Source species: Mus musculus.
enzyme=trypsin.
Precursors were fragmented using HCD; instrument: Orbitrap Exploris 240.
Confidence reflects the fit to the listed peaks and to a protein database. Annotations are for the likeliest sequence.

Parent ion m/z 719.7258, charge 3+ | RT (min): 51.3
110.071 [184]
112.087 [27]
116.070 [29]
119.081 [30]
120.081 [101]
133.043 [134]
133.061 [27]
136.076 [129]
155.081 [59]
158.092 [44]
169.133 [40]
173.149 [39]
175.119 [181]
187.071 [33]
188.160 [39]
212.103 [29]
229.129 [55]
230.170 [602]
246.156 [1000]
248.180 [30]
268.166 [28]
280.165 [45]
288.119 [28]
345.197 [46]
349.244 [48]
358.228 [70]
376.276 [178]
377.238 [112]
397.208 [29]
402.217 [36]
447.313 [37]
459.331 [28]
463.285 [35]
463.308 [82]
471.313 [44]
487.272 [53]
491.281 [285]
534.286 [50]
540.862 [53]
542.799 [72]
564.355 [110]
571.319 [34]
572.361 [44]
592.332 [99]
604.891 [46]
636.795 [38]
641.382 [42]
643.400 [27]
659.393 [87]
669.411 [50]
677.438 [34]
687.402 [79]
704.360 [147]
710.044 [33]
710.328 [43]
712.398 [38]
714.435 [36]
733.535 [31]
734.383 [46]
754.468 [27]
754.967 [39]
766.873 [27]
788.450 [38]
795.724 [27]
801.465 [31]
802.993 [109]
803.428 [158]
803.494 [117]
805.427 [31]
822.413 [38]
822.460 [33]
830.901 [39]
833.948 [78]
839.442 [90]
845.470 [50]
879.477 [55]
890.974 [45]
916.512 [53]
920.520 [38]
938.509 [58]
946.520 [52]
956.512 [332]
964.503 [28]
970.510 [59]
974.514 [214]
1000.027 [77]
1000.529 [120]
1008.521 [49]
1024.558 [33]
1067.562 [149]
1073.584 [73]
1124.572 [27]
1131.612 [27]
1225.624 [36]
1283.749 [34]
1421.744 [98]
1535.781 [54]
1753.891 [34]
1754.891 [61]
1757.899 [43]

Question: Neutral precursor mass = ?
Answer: M = (m/z − 1.00728) × 3 = 2156.156 Da.

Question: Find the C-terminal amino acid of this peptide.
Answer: Arginine, written R.

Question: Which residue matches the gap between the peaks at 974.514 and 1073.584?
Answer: A gap of 99.070 fits valine (V), residue mass 99.068.

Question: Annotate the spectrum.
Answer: 175.119 y1, 246.156 y2, 571.319 y5, 734.383 y6, 542.799 y9++, 592.332 y10++, 833.948 y15++, 890.974 y16++, 377.238 b1, 491.281 b2, 687.402 b4, 788.450 b5, 845.470 b6, 974.514 b7, 1073.584 b8, 712.398 b11++, 956.512 b15++, 158.092 y1-NH3, 229.129 y2-NH3, 970.510 y8-NH3, 1067.562 y9-NH3, 534.286 y9-NH3++, 349.244 a1, 463.285 a2, 946.520 a7, 187.071 int(GE), 212.103 int(NP), 288.119 int(TGE), 397.208 int(PLDA), 112.087 Imm-R-NH3, 120.081 Imm-F, 136.076 Imm-Y, 230.170 intact tag

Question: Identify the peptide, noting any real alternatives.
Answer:
1) (tmt)-FNPVTGEVPPRYPLDAR (firm, 99%)

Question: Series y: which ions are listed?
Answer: y1, y2, y5, y6, y9, y10, y15 and y16.

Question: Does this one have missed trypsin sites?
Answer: Uncut after R11; total 1.

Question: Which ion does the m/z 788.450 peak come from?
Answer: The peak at m/z 788.450 comes from b5, that is, the first 5 residues (FNPVT), charge 1+.

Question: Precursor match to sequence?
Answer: Expected m/z 719.7267; deviation -1.2 ppm.